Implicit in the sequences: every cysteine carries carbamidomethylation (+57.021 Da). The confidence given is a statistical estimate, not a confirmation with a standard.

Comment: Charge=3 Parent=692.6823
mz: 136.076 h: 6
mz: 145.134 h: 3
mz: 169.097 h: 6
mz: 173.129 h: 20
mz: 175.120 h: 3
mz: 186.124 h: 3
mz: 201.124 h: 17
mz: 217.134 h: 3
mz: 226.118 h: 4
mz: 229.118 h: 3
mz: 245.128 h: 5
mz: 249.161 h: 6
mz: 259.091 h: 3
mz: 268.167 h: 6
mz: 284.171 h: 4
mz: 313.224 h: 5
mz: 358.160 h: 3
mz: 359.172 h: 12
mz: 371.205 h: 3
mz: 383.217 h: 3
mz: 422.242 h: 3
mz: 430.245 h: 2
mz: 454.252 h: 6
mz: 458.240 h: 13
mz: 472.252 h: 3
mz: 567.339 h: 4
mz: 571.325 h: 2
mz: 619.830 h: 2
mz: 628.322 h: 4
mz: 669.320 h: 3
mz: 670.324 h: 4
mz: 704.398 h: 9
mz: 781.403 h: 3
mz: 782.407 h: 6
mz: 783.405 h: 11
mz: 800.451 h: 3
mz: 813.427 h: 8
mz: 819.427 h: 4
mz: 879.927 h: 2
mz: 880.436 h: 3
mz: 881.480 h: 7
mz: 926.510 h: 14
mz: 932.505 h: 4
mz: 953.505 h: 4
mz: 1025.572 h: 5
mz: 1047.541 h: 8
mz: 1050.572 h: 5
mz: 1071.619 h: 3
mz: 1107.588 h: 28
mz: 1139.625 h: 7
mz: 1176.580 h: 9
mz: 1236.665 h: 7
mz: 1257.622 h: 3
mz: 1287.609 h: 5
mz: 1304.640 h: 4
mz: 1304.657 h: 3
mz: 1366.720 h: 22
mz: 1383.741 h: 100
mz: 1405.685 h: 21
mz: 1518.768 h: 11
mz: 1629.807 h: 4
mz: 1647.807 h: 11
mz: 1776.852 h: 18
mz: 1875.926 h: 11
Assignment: SLVEELTQEDLDHLAHAR
Est. probability: 0.99
PTMs: none; Chemical formula: C88H142N26O32; Monoisotopic mass: 2075.0283 Da; Error: -1.6 ppm; Bond coverage: 15 of 17; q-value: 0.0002; Measured neutral mass: 2075.025 Da; Order not shown by the fragments: S1-L2, H16-A17
Assigned peaks: 1405.69 = y12; 173.13 = a2; 1776.85 = y15; 201.12 = b2; 458.24 = y8-NH3 2+; 1647.81 = y14; 1875.93 = y16; 1518.77 = y13; 1176.58 = y10; 704.40 = y6; 1047.54 = y9; 454.25 = y4; 1287.61 = y11-NH3; 932.51 = y8; 1629.81 = y14-H2O; 567.34 = y5; 1304.64 = y11; 819.43 = y7; 284.17 = y5 2+; 1257.62 = b11; 383.22 = y3; 358.16 = VEE internal; 175.12 = y1; 880.44 = y15-H2O 2+ iso1; 879.93 = y15-H2O 2+

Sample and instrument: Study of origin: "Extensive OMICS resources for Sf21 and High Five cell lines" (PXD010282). The study's record names Spodoptera frugiperda and Trichoplusia ni. The sample: strain: High Five; material: cells; extract: tryptic peptides, high pH reversed-phase prefractionated; method: MaxQuant Andromeda peak list, HCD FTMS. Peptides were produced with trypsin as the protease. Where isotope peaks gave a fragment's charge, it was converted to its singly charged m/z.